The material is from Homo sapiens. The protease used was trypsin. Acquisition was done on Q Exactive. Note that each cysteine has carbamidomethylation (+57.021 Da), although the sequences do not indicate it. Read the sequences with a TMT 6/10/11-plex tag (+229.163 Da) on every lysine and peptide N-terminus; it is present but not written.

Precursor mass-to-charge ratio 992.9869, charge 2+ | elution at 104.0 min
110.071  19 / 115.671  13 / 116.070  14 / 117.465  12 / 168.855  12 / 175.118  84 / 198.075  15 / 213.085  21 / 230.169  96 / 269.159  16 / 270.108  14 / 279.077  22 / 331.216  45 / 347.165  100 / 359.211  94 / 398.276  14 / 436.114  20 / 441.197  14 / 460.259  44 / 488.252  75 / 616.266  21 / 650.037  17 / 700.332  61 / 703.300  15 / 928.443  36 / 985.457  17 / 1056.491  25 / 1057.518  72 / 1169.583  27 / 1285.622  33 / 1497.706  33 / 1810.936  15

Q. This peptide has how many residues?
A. Residue count: 17.

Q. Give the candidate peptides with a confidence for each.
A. EEPDLDGALLSGPDGDR (99%)

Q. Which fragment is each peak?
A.
175.118: y1
213.085: internal PD
230.169: intact tag
270.108: internal GPD
331.216: a1
347.165: y3
359.211: b1
441.197: internal PDLD
460.259: a2
488.252: b2
616.266: y6
700.332: b4
703.300: y7
928.443: b6
985.457: b7
1056.491: b8
1057.518: y11
1169.583: b9
1285.622: y13
1497.706: y15

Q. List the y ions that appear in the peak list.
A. y1, y3, y6, y7, y11, y13 and y15.

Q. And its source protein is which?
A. Zinc finger and BTB domain-containing protein 10 (ZBTB10, Q96DT7), residues 618 to 634.